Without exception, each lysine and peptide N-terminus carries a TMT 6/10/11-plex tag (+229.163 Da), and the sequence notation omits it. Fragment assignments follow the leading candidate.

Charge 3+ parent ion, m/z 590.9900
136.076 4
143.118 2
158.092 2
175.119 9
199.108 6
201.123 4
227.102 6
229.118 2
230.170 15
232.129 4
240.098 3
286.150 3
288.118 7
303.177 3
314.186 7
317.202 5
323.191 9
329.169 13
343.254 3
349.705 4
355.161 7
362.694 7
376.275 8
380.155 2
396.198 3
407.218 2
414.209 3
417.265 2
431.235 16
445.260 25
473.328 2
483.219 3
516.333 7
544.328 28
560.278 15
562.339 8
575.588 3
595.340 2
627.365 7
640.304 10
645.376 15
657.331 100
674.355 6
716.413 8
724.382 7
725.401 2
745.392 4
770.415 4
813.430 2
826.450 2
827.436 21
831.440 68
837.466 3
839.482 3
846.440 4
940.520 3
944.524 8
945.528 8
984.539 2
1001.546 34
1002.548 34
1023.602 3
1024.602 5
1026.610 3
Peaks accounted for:
175.119	y1
303.177	y2
431.235	y3
560.278	y4
657.331	y5
329.169	y5^2
770.415	y6
827.436	y7
940.520	y8
317.202	b1
445.260	b2
544.328	b3
645.376	b4
716.413	b5
831.440	b6
944.524	b7
1001.546	b8
158.092	y1-NH3
286.150	y2-NH3
414.209	y3-NH3
640.304	y5-NH3
627.365	b4-H2O
813.430	b6-H2O
417.265	a2
516.333	a3
199.108	internal PE-CO
201.123	internal VT
227.102	internal PE
229.118	internal DL
288.118	internal TAD
355.161	internal PEQ
483.219	internal PEQQ
230.170	whole tag
945.528	b7 isotope
1002.548	b8 isotope
Matches:
1. SQVTADLGIPEQQR - secure
Modified residues: only the fixed ones; Molecular formula: C72[13C]4H128N21[15N]O26; Matched intensity: 81%; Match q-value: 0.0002; From protein: Titin (sls, Q9I7U4); Observed mass: 1769.948 Da; Order taken from the database: none

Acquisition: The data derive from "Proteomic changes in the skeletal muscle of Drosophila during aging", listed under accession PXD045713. Species of origin: Drosophila melanogaster. Thoraces (50 per sample) homogenised in 8 M urea, LysC/trypsin digestion, TMT 10-plex labelling, pooled, basic pH reverse-phase fractionation, acidic pH C18 nanoLC-MS/MS on Orbitrap Fusion, data-dependent HCD. Sample conditions: run type: fraction series; strain: w1118; material: thorax (skeletal muscle), male; mixed conditions: age 1 week and 8 weeks; fraction: 9. Digestion protease: trypsin. Instrument and fragmentation method: Orbitrap Fusion, HCD.